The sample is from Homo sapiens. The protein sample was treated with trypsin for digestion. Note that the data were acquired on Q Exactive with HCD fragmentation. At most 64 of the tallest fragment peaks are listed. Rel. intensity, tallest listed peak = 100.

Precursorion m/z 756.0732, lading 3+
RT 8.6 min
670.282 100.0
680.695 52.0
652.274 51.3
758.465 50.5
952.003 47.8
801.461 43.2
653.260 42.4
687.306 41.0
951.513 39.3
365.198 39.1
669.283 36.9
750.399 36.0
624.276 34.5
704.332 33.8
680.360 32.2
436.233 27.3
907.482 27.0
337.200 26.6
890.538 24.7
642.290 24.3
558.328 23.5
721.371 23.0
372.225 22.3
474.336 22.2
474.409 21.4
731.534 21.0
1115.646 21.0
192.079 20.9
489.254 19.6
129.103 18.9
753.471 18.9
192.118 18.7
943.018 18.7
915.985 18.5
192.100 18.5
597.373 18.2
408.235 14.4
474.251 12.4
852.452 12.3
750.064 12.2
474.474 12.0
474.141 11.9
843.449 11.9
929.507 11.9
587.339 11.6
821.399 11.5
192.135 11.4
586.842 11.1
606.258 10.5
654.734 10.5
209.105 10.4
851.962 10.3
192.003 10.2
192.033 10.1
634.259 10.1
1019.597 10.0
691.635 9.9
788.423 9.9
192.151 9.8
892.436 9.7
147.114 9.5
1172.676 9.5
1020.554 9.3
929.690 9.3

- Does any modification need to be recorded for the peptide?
  No, none to report.

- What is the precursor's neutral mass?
  It comes to 2265.198 Da, via (m/z − 1.00728) × 3.

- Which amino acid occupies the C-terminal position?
  Lysine (K)

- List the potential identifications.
  1) AGVHAQQEATTGPGAHRPKGPAK - confident, 99%

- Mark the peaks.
  m/z 129.103: y(1)-H2O
m/z 147.114: y(1)
m/z 337.200: a(4)
m/z 365.198: b(4)
m/z 372.225: y(4)
m/z 436.233: b(5)
m/z 558.328: y(11)++
m/z 586.842: y(12)++
m/z 587.339: y(12)++ isotope
m/z 597.373: y(6)
m/z 680.360: y(20)+++
m/z 680.695: y(20)+++ isotope
m/z 750.064: prec-H2O+++
m/z 750.399: prec-NH3+++
m/z 753.471: y(7)
m/z 821.399: b(8)
m/z 843.449: y(17)-NH3++
m/z 851.962: y(17)++
m/z 890.538: y(8)
m/z 892.436: b(9)
m/z 907.482: y(18)-NH3++
m/z 915.985: y(18)++
m/z 951.513: y(19)++
m/z 1115.646: y(11)
m/z 1172.676: y(12)